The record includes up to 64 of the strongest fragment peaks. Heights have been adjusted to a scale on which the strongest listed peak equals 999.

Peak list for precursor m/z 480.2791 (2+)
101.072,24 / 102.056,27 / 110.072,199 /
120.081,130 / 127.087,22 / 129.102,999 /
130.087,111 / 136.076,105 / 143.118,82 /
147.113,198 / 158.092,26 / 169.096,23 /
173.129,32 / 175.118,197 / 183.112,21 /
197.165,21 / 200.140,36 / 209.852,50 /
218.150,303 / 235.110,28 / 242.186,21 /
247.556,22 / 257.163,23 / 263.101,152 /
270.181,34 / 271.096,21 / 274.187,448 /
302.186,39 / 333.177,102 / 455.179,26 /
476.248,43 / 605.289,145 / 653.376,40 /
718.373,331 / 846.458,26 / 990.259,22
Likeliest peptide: IKIESDVR
Posterior probability: 99%
Elemental formula: C41H74N12O14; Backbone bonds with an ion: 6 of 7; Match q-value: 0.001; Organism: Phaeodactylum tricornutum
Annotated peaks: 274.187 [y(2)], 718.373 [y(6)], 175.118 [y(1)], 605.289 [y(5)], 476.248 [y(4)], 102.056 [Imm-E], 846.458 [y(7)], 158.092 [y(1)-NH3], 257.163 [y(2)-NH3], 242.186 [b(2)]

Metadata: Sample organism: Phaeodactylum tricornutum. Sample details: strain: Pt1 CCMP2561; material: cells; time: 7 days. Proteins were digested with trypsin. Recorded with HCD fragmentation (instrument: Q Exactive HF).